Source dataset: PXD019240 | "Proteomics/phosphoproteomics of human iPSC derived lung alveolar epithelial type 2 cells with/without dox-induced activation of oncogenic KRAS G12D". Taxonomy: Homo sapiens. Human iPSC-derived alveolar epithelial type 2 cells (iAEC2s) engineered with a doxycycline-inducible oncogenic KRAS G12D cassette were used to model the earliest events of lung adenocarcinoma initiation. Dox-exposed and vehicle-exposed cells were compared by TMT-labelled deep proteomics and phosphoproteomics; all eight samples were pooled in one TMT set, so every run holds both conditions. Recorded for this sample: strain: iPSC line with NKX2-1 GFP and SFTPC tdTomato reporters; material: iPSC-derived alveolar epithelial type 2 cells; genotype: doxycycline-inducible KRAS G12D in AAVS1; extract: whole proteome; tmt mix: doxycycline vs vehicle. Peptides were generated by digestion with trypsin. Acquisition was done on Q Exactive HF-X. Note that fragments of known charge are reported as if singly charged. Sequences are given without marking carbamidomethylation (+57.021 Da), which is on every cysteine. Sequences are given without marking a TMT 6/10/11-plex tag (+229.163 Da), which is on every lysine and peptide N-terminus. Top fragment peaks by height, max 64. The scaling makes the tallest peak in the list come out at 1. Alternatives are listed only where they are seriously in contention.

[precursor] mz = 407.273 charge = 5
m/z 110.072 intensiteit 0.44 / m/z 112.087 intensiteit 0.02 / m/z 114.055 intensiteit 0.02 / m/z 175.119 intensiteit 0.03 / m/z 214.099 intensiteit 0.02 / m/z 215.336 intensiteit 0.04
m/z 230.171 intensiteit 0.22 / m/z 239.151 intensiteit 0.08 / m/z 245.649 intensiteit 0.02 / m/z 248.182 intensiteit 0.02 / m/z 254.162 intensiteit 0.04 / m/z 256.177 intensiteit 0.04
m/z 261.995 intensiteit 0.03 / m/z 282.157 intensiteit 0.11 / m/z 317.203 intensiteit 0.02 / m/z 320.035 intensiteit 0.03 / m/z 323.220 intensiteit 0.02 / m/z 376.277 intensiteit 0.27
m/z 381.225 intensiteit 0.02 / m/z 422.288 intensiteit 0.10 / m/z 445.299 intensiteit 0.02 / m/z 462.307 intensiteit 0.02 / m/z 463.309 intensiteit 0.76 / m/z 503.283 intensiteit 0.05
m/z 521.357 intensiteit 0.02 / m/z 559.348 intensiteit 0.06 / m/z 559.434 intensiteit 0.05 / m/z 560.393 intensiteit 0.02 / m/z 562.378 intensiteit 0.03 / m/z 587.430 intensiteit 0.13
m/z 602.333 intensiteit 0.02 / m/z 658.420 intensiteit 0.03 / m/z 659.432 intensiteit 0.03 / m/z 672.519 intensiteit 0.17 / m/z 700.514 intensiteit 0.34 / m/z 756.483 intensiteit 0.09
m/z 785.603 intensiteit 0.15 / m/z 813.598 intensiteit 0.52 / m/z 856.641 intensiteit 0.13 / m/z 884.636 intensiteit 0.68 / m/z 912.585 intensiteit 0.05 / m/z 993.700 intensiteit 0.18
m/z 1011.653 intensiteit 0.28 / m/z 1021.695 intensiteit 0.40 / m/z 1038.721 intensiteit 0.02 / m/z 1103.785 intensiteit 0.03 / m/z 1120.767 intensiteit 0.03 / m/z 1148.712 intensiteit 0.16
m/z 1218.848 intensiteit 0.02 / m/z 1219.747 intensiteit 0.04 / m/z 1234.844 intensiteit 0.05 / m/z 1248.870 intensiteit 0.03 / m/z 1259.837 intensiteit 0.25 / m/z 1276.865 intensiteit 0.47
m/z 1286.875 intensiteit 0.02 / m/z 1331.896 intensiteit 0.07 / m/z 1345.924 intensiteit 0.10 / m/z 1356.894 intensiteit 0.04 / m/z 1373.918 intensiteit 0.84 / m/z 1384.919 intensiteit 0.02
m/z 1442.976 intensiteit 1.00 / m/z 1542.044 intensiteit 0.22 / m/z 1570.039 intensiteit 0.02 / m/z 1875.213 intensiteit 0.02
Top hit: KLLAHVRPPVSK
Est. probability: 99%
Modifications: only the fixed ones
Molecular formula: C86[13C]12H169N22[15N]3O20
Monoisotopic mass: 2031.3289 Da
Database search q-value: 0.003
Taxon: Homo sapiens
Measured neutral mass: 2031.329 Da
Termini: one end was not made by the enzyme
Order not shown by the fragments: none
What each peak is:
| m/z | ion |
|---|---|
| 376.28 | y1 |
| 463.31 | y2 |
| 562.38 | y3 |
| 659.43 | y4 |
| 756.48 | y5 |
| 912.59 | y6 |
| 1011.65 | y7 |
| 1148.71 | y8 |
| 1219.75 | y9 |
| 587.43 | b1 |
| 700.51 | b2 |
| 813.60 | b3 |
| 884.64 | b4 |
| 1021.70 | b5 |
| 1120.77 | b6 |
| 1276.87 | b7 |
| 1373.92 | b8 |
| 1570.04 | b10 |
| 445.30 | y2-H2O |
| 1259.84 | b7-NH3 |
| 1356.89 | b8-NH3 |
| 559.43 | a1 |
| 672.52 | a2 |
| 785.60 | a3 |
| 856.64 | a4 |
| 993.70 | a5 |
| 1248.87 | a7 |
| 1345.92 | a8 |
| 1542.04 | a10 |
| 254.16 | int. RP |
| 256.18 | int. VR |
| 110.07 | imm H |
| 112.09 | imm R-NH3 |
| 230.17 | intact tag |